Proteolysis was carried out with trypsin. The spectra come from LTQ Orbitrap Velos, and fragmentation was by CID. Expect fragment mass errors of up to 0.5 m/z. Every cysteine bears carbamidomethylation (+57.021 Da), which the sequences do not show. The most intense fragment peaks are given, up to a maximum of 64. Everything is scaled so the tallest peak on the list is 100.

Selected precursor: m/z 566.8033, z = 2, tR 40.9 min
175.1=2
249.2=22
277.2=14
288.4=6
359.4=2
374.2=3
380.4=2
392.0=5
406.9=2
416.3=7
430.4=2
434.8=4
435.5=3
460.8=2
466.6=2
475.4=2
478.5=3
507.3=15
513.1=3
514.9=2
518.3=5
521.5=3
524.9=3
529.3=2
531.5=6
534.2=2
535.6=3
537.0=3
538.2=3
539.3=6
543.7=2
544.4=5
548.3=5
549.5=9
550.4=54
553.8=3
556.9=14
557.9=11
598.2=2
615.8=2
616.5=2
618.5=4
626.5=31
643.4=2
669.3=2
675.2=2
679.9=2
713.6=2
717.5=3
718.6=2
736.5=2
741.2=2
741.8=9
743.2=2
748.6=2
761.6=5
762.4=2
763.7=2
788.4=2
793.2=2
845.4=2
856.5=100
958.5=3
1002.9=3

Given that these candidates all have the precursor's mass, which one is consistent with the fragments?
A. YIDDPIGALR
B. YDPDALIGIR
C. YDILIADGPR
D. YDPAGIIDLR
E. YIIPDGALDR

A. Matched b and y ions by option: 14 for A, 6 for B, 6 for C, 4 for D and 6 for E.

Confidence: secure
Peak annotations: y8 = 856.5, y6 = 626.5, a2 = 249.2, b4 = 507.3, b2 = 277.2, y4 = 416.3, y2 = 288.4, b9 = 958.5, b6 = 717.5, b3-H2O = 374.2, y3 = 359.4, y1 = 175.1, b8 = 845.4